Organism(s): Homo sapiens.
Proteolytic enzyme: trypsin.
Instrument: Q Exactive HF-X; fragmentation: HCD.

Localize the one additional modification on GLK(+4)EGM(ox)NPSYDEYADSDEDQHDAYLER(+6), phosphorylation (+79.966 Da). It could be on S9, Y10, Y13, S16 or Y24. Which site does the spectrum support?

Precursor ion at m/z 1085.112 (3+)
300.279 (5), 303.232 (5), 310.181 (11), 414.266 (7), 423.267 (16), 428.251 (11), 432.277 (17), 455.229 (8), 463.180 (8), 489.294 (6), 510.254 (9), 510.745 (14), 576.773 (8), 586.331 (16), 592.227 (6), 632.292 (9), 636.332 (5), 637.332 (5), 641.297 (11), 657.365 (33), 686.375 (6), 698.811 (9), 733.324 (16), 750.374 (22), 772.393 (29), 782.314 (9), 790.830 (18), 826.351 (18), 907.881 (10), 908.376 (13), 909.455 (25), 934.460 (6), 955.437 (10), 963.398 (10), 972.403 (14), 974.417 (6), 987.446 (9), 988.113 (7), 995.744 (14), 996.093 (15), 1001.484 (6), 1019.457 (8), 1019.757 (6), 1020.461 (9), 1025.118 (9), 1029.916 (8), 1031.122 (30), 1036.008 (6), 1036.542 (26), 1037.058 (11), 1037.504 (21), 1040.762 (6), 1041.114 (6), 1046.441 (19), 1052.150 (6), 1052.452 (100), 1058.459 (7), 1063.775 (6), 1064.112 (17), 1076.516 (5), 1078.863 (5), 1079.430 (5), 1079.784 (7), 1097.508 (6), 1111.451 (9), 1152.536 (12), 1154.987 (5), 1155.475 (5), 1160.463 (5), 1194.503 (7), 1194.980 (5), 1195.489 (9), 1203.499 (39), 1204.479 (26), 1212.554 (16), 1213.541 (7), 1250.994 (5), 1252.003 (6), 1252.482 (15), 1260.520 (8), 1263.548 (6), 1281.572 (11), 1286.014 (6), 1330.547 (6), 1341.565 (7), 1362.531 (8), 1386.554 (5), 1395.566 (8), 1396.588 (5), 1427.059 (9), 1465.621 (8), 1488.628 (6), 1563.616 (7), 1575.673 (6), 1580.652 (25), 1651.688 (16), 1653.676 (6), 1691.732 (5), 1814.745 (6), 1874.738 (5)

Site assignment: S16 (GLK(+4)EGM(ox)NPSYDEYADS(ph)DEDQHDAYLER(+6)). y12++ at 782.314, y12+ at 1563.616 and b14+ at 1575.673: consistent with S16, not with Y13. S16 fits y12++ at 782.314, b11+ at 1212.554 and y12+ at 1563.616; the alternative, Y10, fails to. Fits S16, not S9: y12++ at 782.314, b11+ at 1212.554 and y12+ at 1563.616.

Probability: 99%
Ion assignments: 310.181 y2+ | 423.267 y3+ | 586.331 y4+ | 657.365 y5+ | 772.393 y6+ | 909.455 y7+ | 455.229 y7++ | 1037.504 y8+ | 1152.536 y9+ | 576.773 y9++ | 1281.572 y10+ | 641.297 y10++ | 1396.588 y11+ | 698.811 y11++ | 1563.616 y12+ | 782.314 y12++ | 1252.482 y20++ | 303.232 b3+ | 432.277 b4+ | 489.294 b5+ | 636.332 b6+ | 750.374 b7+ | 934.460 b9+ | 1097.508 b10+ | 1212.554 b11+ | 1575.673 b14+ | 510.254 y8-H2O++ | 510.745 y8-NH3++ | 1263.548 y10-H2O+ | 632.292 y10-H2O++ | 1465.621 y12-H3PO4+ | 733.324 y12-H3PO4++ | 1580.652 y13-H3PO4+ | 790.830 y13-H3PO4++ | 1651.688 y14-H3PO4+ | 826.351 y14-H3PO4++ | 1814.745 y15-H3PO4+ | 907.881 y15-H3PO4++ | 972.403 y16-H3PO4++ | 1029.916 y17-H3PO4++ | 1111.451 y18-H3PO4++ | 1203.499 y20-H3PO4++ | 1260.520 y21-H3PO4++ | 1362.531 y23-H3PO4++ | 1427.059 y24-H3PO4++ | 414.266 b4-H2O+ | 686.375 b7-CH4SO+ | 1874.738 b17-H3PO4+ | 1052.452 prec-H3PO4+++ | 1063.775 prec-CH4SO+++ | 1079.430 prec-NH3+++ | 463.180 int PSYD | 592.227 int PSYDE | 908.376 y15-H3PO4++ 13C | 1064.112 prec-CH4SO+++ 13C